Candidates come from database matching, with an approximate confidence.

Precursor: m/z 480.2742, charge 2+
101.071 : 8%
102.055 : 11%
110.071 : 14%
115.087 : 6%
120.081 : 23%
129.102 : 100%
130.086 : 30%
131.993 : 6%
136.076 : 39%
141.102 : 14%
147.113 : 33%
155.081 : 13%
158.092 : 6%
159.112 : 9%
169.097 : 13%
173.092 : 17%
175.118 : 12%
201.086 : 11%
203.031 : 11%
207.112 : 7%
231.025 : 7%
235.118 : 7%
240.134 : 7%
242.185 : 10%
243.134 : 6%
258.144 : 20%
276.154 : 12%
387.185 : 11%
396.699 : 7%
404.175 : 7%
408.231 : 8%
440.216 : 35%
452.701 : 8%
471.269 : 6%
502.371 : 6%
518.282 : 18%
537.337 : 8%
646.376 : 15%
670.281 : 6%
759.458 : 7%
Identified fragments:
* 102.06 = a1
* 129.10 = y1-H2O
* 130.09 = y1-NH3
* 147.11 = y1
* 173.09 = a2
* 201.09 = b2
* 258.14 = y2-H2O
* 276.15 = y2
* 387.19 = y3-H2O
* 471.27 = p-H2O++
* 518.28 = y4
* 537.34 = b5-H2O
* 646.38 = y5
* 759.46 = y6
Suggested sequence: EALKLEEK [90%]
PTMs: none | Precursor error: +0.3 ppm | Matched intensity: 50% | Order not shown by the fragments: E1-A2, L5-E6

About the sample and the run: Species listed for the study: Mycobacterium tuberculosis and Homo sapiens. Sample conditions: extract: FASP tryptic digest. The proteins had been digested by trypsin. MS2 spectra: HCD, acquired on Q Exactive.